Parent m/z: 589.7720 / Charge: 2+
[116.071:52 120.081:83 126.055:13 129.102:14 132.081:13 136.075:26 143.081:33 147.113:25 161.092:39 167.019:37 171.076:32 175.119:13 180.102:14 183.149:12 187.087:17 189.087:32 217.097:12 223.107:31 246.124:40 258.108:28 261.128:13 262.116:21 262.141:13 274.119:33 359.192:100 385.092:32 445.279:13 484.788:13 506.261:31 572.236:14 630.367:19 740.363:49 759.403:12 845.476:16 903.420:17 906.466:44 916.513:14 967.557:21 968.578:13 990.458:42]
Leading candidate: STSYSFFPDK (99%)
Calculated monoisotopic mass: 1177.5292 Da
Error: +0.2 ppm
Explained intensity: 49%
Source protein: Dolichyl-diphosphooligosaccharide--protein glycosyltransferase 48 kDa subunit (DDOST, P39656)
Position in protein: 219-228
Observed mass: 1177.529 Da
Assigned peaks: {"imm F": 120.081, "y1-H2O": 129.102, "imm Y": 136.075, "y1": 147.113, "a2": 161.092, "b2-H2O": 171.076, "b2": 189.087, "b3-H2O": 258.108, "y2": 262.141, "y3": 359.192, "y4": 506.261, "y6": 740.363, "y7": 903.420, "y8": 990.458}

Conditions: The biological material was derived from Homo sapiens. The sample: method: Q Exactive, LC-MS/MS. MS2 fragmentation method: HCD.